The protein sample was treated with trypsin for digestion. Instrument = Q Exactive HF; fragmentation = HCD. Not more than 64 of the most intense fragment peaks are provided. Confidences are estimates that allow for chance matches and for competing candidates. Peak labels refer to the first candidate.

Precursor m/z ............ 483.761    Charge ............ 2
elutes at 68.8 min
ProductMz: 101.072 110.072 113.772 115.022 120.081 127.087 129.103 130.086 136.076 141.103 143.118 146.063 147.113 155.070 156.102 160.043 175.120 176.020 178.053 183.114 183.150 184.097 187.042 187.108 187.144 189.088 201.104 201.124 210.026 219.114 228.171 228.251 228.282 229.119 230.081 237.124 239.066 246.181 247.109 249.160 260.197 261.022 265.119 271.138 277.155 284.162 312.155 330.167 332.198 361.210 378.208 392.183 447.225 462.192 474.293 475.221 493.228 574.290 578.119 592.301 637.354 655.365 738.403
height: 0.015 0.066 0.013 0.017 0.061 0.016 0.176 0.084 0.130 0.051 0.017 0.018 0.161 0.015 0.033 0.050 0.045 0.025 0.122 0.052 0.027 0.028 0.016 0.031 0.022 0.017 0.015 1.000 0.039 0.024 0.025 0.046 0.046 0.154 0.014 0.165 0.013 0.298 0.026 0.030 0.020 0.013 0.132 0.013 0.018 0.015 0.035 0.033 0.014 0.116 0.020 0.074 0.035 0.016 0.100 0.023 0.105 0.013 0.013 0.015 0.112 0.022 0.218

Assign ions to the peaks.
ion	m/z
y1+ +K	147.113
y2+ +V	246.181
y3+ +D	361.210
y4+ +I	474.293
y5+ +Y	637.354
y6+ +T	738.403
b2+ +DL	229.119
b3+ +T	330.167
b4+ +Y	493.228
y1-H2O+	129.103
y1-NH3+	130.086
y2-H2O+	228.171
b3-H2O+	312.155
b4-H2O+	475.221
a2+	201.124
int TY-CO	237.124
int TY-H2O	247.109
int YI-CO	249.160
int TY	265.119
int YI	277.155
int YID	392.183
Imm-Y	136.076

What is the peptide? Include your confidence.
  DLTYIDVK (0.99)

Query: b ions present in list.
b2, b3 and b4.

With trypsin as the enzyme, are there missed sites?
No, none.